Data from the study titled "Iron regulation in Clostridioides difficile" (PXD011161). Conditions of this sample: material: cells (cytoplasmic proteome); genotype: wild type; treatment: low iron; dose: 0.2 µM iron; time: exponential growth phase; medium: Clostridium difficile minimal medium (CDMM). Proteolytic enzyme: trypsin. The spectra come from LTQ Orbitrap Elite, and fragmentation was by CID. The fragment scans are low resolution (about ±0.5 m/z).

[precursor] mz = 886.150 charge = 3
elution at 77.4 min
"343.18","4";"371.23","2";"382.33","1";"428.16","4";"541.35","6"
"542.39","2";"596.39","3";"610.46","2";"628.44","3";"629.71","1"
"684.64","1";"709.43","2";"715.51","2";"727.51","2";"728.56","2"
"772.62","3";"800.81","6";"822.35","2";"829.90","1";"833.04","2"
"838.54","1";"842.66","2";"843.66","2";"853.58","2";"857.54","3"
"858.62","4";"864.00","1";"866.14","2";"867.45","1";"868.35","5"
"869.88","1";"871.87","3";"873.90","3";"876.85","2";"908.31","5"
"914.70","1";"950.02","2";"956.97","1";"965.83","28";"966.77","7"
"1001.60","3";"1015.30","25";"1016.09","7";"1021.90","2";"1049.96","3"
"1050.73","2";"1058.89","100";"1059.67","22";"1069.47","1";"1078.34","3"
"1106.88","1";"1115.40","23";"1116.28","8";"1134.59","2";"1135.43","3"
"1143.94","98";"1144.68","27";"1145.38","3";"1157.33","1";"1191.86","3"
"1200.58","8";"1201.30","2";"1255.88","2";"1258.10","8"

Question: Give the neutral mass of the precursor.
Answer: 2655.428 Da, where the mass equals 3 times (m/z − 1.00728).

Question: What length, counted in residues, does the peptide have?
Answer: Its length is 26 residues.

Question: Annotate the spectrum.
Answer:
y7: 843.66
y9: 1001.60
y14^2: 772.62
y15^2: 822.35
y16^2: 857.54
y17^2: 908.31
y18^2: 965.83
y19^2: 1015.30
y20^2: 1058.89
y21^2: 1115.40
y22^2: 1143.94
b5: 428.16
b6: 541.35
b7: 628.44
b22^2: 1078.34
b25^2: 1255.88
b8-18: 709.43
b6 13C: 542.39

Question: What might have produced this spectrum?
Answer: AADIGISVDTAVDVAKESADIILLEK
Confidence: 0.99

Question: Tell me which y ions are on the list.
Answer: y7, y9, y14, y15, y16, y17, y18, y19, y20, y21 and y22.

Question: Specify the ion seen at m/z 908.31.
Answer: m/z 908.31, ion y17^2, the last 17 residues (TAVDVAKESADIILLEK), charge 2+.

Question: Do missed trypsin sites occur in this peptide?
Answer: Uncut after K16; total 1.

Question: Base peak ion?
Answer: m/z 1058.89 is y20^2: the last 20 residues (SVDTAVDVAKESADIILLEK), charge 2+.